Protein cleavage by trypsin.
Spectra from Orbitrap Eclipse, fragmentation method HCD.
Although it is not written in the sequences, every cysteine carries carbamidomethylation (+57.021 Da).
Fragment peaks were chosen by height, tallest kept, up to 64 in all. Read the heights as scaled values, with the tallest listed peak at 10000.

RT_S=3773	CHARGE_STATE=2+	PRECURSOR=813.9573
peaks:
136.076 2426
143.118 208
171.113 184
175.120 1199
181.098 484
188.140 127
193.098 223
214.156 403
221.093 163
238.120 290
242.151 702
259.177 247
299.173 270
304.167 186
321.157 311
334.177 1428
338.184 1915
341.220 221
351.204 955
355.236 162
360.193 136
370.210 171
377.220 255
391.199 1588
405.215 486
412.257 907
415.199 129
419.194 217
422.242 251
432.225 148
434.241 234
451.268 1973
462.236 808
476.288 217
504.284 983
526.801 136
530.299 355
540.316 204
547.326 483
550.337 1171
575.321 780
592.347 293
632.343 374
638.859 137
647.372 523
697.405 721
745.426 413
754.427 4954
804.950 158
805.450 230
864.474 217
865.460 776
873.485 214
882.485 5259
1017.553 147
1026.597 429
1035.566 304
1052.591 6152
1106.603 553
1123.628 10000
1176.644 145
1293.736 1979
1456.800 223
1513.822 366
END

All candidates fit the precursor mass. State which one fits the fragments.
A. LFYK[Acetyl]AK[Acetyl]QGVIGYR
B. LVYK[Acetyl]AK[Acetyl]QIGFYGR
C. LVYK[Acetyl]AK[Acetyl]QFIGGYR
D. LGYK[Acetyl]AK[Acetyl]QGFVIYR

Candidate D.

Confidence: 0.90
Ion assignments: 175.120 [y1 +R] | 338.184 [y2 +Y] | 451.268 [y3 +I] | 550.337 [y4 +V] | 697.405 [y5 +F] | 754.427 [y6 +G] | 882.485 [y7 +Q] | 1052.591 [y8 +K[Acetyl]] | 526.801 [y8^2] | 1123.628 [y9 +A] | 1293.736 [y10 +K[Acetyl]] | 647.372 [y10^2] | 1456.800 [y11 +Y] | 1513.822 [y12 +G] | 171.113 [b2 +LG] | 334.177 [b3 +Y] | 504.284 [b4 +K[Acetyl]] | 575.321 [b5 +A] | 745.426 [b6 +K[Acetyl]] | 873.485 [b7 +Q] | 1176.644 [b10 +GFV] | 321.157 [y2-NH3] | 434.241 [y3-NH3] | 865.460 [y7-NH3] | 1035.566 [y8-NH3] | 1106.603 [y9-NH3] | 638.859 [y10-NH3^2] | 143.118 [a2] | 476.288 [a4] | 547.326 [a5] | 804.950 [parent-H2O^2] | 805.450 [parent-NH3^2] | 193.098 [GY-CO internal] | 214.156 [K[Acetyl]A-CO internal] | 221.093 [GY internal] | 242.151 [K[Acetyl]A internal] | 299.173 [K[Acetyl]Q internal] | 304.167 [GFV internal] | 370.210 [AK[Acetyl]Q internal] | 391.199 [GYK[Acetyl] internal] | 405.215 [YK[Acetyl]A internal] | 412.257 [K[Acetyl]AK[Acetyl] internal] | 432.225 [QGFV internal] | 462.236 [GYK[Acetyl]A internal] | 540.316 [K[Acetyl]AK[Acetyl]Q internal] | 136.076 [immonium Y]